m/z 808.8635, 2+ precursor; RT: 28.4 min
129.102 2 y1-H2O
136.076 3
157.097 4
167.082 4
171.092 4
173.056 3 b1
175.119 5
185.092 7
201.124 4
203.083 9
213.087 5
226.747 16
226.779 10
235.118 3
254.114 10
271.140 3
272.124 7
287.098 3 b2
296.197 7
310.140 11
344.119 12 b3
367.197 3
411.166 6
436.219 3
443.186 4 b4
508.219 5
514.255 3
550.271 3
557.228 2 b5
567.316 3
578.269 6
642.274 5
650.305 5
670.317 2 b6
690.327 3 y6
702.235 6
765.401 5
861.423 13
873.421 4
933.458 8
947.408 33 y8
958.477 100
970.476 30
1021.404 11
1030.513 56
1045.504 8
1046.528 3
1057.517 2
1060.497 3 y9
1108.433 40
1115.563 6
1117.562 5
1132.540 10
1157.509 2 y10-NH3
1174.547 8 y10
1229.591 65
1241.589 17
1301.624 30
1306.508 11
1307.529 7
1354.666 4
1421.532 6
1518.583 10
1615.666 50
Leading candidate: (carb)-ENGVNIPC(cam)AEEDVK (prob. 40%)
Observed mass: 1615.712 Da

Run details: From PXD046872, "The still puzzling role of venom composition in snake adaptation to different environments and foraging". Experimental condition: material: venom (pooled per species); extract: in-solution tryptic digest (FASP); setting: wild-caught, Amazon rainforest. The protein sample was treated with trypsin for digestion. The measurements were made on Orbitrap Exploris 480.